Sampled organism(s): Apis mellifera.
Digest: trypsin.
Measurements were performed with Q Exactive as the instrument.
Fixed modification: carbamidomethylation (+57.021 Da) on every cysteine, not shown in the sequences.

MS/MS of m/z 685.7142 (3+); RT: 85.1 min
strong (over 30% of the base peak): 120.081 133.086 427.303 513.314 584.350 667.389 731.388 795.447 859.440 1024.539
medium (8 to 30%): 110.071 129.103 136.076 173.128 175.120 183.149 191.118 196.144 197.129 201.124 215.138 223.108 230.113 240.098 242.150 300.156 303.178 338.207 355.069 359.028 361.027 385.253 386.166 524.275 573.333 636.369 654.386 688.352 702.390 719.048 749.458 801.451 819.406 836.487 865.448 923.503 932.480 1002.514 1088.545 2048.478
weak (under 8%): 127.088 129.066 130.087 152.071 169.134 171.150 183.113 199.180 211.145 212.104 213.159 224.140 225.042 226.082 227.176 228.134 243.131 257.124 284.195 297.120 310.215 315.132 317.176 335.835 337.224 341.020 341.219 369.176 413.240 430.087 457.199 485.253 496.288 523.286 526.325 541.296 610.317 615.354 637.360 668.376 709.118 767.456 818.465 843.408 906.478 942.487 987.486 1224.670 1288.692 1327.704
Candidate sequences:
1) QIIEGLLSLTQQM[+15.9949]APLRQ, probability 99%
Formula: C89H155N25O28S | Precursor error: +0.7 ppm | Share of listed intensity explained: 43% | Bond coverage: 11 of 17 | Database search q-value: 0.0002 | Organism: Apis mellifera
What each peak is: 129.066 -> y1-H2O, 224.140 -> b2-H2O, 242.150 -> b2, 284.195 -> int GLL, 300.156 -> int IEG, 303.178 -> y2, 337.224 -> b3-H2O, 338.207 -> b3-NH3, 413.240 -> int IIEG, 496.288 -> y4-NH3, 513.314 -> y4, 523.286 -> b5-H2O, 524.275 -> b5-NH3, 541.296 -> b5, 584.350 -> y5, 636.369 -> b6-H2O, 637.360 -> b6-NH3, 654.386 -> b6, 667.389 -> y6-CH4SO, 731.388 -> y6, 749.458 -> b7-H2O, 767.456 -> b7, 795.447 -> y7-CH4SO, 836.487 -> b8-H2O, 859.440 -> y7, 923.503 -> y8-CH4SO, 987.486 -> y8, 1088.545 -> y9, 1224.670 -> y11-CH4SO, 1288.692 -> y11